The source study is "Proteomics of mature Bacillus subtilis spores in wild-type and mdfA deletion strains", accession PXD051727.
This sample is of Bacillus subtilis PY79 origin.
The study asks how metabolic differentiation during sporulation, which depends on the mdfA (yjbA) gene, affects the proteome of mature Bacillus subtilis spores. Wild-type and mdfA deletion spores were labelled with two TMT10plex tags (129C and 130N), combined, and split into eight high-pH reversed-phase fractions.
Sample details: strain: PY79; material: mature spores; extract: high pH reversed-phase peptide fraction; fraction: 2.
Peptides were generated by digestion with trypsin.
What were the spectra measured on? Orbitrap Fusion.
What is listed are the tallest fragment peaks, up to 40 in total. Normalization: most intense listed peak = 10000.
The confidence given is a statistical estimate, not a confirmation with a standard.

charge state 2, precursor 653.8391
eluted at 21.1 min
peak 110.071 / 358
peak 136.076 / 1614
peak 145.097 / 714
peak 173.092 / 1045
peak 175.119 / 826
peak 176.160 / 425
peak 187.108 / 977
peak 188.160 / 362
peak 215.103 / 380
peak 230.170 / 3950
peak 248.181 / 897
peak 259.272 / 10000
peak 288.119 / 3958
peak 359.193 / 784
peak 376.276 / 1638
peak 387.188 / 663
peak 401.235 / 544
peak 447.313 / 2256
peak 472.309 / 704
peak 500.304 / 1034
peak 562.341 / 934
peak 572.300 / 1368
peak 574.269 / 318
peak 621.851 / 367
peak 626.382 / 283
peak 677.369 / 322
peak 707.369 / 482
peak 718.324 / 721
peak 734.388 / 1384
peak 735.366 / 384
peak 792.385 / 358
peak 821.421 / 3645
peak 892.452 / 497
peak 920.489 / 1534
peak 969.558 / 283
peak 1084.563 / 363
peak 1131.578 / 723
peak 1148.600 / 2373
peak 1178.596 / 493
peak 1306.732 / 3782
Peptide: TADVVSGDDAK[+229.1629]
Match confidence: high
Modifications: a TMT 6/10/11-plex tag on K11
Molecular formula: C51[13C]4H92N13[15N]O22
Calculated monoisotopic mass: 1305.6615 Da
Precursor error: +1.6 ppm
Matched intensity: 42%
Backbone bonds with an ion: 9 of 10
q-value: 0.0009
Protein match: Uncharacterized protein YusG (yusG, O32173)
Residues: 57-67
Neutral mass: 1305.664 Da
Fragment assignments: 376.276 = y1, 447.313 = y2, 562.341 = y3, 677.369 = y4, 734.388 = y5, 821.421 = y6, 920.489 = y7, 173.092 = b2, 288.119 = b3, 387.188 = b4, 145.097 = a2, 359.193 = a4, 230.170 = intact tag